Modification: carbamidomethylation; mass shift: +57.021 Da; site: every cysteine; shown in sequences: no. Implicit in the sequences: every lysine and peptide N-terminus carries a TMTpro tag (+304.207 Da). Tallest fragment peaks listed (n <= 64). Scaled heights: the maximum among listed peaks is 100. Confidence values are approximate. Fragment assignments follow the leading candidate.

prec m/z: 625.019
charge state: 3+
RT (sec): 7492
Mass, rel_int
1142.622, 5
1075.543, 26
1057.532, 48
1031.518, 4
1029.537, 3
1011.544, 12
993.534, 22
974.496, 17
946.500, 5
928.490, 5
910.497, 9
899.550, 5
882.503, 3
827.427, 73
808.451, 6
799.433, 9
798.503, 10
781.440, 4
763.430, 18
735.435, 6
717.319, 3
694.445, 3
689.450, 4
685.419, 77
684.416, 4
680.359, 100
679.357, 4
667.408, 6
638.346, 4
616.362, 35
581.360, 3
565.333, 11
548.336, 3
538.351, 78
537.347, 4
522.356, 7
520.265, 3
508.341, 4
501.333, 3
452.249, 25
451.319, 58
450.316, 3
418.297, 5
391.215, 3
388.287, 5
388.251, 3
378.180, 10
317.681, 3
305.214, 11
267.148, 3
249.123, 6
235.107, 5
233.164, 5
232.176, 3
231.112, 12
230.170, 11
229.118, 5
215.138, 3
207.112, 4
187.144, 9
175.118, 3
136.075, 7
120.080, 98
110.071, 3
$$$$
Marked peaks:
imm. F: 120.080
internal-TI-CO: 187.144
internal-FS-CO: 207.112
internal-TI: 215.138
internal-LD: 229.118
internal-FT-H2O: 231.112
internal-FS: 235.107
internal-FT: 249.123
cleaved tag: 305.214
y1: 451.319
b1: 452.249
b2-CH4SO: 501.333
y2: 538.351
b2: 565.333
b3-CH4SO: 616.362
y3-H2O: 667.408
b3: 680.359
y3: 685.419
b4-CH4SO: 763.430
y4: 798.503
a4: 799.433
b4: 827.427
y5: 899.550
b5-CH4SO: 910.497
a5: 946.500
b5: 974.496
b6-CH4SO: 1011.544
b6-H2O: 1057.532
b6: 1075.543
Peptide: M[Oxidation]LDFFTIFSK
Probability correct: 99%
Formula: C77[13C]14H139N13[15N]4O22S
Matched intensity: 82%
Protein match: Signal recognition particle receptor subunit alpha (Srpra, Q9DBG7)
Species: Mus musculus
Observed mass: 1872.035 Da
Order not shown by the fragments: none

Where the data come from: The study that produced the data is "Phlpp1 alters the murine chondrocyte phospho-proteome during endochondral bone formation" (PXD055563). Taxon: Mus musculus. Sample details: material: chondrocytes; extract: total protein (unenriched); fraction: 01. The proteins underwent trypsin digestion. Run on Orbitrap Fusion Lumos.